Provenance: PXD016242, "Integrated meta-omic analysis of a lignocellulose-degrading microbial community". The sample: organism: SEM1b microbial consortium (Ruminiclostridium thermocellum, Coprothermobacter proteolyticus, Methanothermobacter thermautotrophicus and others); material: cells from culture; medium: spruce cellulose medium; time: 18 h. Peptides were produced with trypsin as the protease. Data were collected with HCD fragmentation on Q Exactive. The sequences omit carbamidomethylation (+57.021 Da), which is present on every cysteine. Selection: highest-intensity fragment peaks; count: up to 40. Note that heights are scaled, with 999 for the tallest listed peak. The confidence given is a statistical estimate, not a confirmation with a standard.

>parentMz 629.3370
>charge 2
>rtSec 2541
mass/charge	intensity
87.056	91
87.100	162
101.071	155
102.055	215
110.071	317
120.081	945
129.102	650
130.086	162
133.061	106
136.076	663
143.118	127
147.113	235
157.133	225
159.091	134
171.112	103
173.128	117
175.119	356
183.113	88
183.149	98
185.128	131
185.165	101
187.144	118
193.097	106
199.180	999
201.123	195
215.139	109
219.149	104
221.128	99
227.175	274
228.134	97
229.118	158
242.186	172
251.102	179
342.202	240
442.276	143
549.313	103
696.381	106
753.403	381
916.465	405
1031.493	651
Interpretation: LLDYGFLNFR
Conf.: 0.99
Monoisotopic mass: 1256.6554 Da; Error: +3.2 ppm; Matched intensity: 58%; Bonds covered: 6 of 9; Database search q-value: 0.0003
Annotated peaks: 175.119 = y1, 549.313 = y4, 696.381 = y5, 753.403 = y6, 916.465 = y7, 1031.493 = y8, 227.175 = b2, 342.202 = b3, 199.180 = a2, 201.123 = int LD-CO, 228.134 = int LN, 229.118 = int LD, 87.056 = Imm-N, 120.081 = Imm-F, 136.076 = Imm-Y